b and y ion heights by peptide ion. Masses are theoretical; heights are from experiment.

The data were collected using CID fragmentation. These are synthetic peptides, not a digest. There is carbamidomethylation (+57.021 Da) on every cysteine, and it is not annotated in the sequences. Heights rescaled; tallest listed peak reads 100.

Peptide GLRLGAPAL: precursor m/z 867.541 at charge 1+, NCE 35
300.192 60 y3
327.214 73 b3
371.229 27 y4
440.298 13 b4
497.319 27 b5
541.334 13 y6
568.357 100 b6
665.409 13 b7
697.436 40 y7
736.446 100 b8

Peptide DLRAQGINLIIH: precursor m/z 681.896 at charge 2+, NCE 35
269.161 17 y2
382.245 4 y3
385.219 4 b3
434.735 4 b8²⁺
454.272 1 y8²⁺
456.257 2 b4
491.277 22 b9²⁺
495.329 3 y4
547.819 9 b10²⁺
567.841 5 y10²⁺
584.315 4 b5
604.362 7 b11²⁺
609.372 11 y5
624.383 100 y11²⁺
641.337 5 b6
754.421 7 b7
779.477 5 y7
868.464 11 b8
978.573 4 y9
981.548 23 b9
1094.632 68 b10
1207.716 88 b11

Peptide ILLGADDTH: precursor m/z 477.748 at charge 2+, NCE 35
227.175 47 b2
257.124 5 y2
340.259 15 b3
364.664 18 y7²⁺
372.151 3 y3
397.281 5 b4
421.206 7 y8²⁺
468.318 16 b5
487.178 6 y4
558.215 6 y5
583.345 1 b6
615.237 45 y6
698.372 5 b7
728.321 100 y7
841.405 3 y8